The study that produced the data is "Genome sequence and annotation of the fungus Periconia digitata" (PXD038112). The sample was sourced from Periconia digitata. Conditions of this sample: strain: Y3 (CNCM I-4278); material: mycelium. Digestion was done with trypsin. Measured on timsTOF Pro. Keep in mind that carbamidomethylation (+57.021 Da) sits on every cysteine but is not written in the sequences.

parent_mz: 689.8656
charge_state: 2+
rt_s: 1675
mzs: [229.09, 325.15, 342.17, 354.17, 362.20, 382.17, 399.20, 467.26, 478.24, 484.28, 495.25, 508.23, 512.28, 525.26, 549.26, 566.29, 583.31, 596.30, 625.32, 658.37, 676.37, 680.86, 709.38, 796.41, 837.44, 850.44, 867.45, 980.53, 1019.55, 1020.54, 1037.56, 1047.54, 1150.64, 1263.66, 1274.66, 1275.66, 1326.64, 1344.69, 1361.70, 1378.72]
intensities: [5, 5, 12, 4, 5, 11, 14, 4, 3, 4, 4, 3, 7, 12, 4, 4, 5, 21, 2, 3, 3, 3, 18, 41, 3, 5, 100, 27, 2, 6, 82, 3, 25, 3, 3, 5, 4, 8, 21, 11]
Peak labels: 362.20: y3 +NTK, 525.26: y4 +Y, 596.30: y5 +A, 709.38: y6 +L, 796.41: y7 +S, 867.45: y8 +A, 980.53: y9 +I, 1037.56: y10 +G, 1150.64: y11 +L, 229.09: b2 +NN, 342.17: b3 +L, 399.20: b4 +G, 512.28: b5 +I, 583.31: b6 +A, 508.23: y4-NH3, 1019.55: y10-H2O, 325.15: b3-NH3, 382.17: b4-NH3, 495.25: b5-NH3, 566.29: b6-NH3, 837.44: b9-NH3, 484.28: a5, 680.86: precursor-H2O^2+, 1378.72: precursor
Suggested sequence: NNLGIASLAYNTK
Confidence: 99%
Chemical formula: C60H99N17O20
Share of listed intensity explained: 84%
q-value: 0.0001
Source protein: Mitochondrial outer membrane protein porin (PDIGIT_LOCUS11759, A0A9W4XNQ1)
Protein positions: 254-266
Organism: Periconia digitata
Measured neutral mass: 1377.717 Da